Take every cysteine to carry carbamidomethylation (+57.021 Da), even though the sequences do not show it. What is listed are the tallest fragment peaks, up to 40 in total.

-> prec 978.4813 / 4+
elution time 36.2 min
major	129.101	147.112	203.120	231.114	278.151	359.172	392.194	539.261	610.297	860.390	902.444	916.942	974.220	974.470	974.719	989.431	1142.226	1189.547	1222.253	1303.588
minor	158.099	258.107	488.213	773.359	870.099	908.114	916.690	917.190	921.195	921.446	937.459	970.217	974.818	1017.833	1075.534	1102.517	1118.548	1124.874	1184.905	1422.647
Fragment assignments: [(147.112, "y1"), (278.151, "y2"), (392.194, "y3"), (539.261, "y4"), (610.297, "y5"), (773.359, "y6"), (860.390, "y7"), (989.431, "y8"), (1102.517, "y9"), (1189.547, "y10"), (1303.588, "y11"), (974.470, "y17^2+"), (1184.905, "y30^3+"), (231.114, "b2"), (359.172, "b3"), (488.213, "b4"), (1422.647, "b12"), (870.099, "b22^3+"), (908.114, "b23^3+"), (974.818, "b25^3+"), (1017.833, "b26^3+"), (1124.874, "b29^3+"), (129.101, "y1-H2O"), (203.120, "a2"), (974.220, "parent-NH3^4+"), (258.107, "int. QE")]
Best match: MVQEAEKYKAEDEKQRDKVSSKNSLESYAFNMK
Confidence in the match: confident
Modifications: none | Theoretical neutral mass: 3909.8877 Da | Precursor mass error: +2.1 ppm | Matched intensity: 71% | Bond coverage: 16 of 32 | Protein's organism: Homo sapiens | Measured neutral mass: 3909.896 Da | Residues the ladder does not order: M1-V2, A5-D12, E13-R16, D17-K22

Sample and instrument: The biological material was derived from Homo sapiens. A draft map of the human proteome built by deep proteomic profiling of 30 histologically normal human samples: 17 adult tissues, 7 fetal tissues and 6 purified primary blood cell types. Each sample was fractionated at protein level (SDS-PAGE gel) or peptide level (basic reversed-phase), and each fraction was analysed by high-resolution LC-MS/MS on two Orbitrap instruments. Experimental condition: clinical group: histologically normal; time: fetal; material: liver; extract: basic reversed-phase peptide fractionation; method: basic reversed-phase fractionation, LTQ Orbitrap Elite; fraction: 04. Cleaved with trypsin. Fragmented using HCD.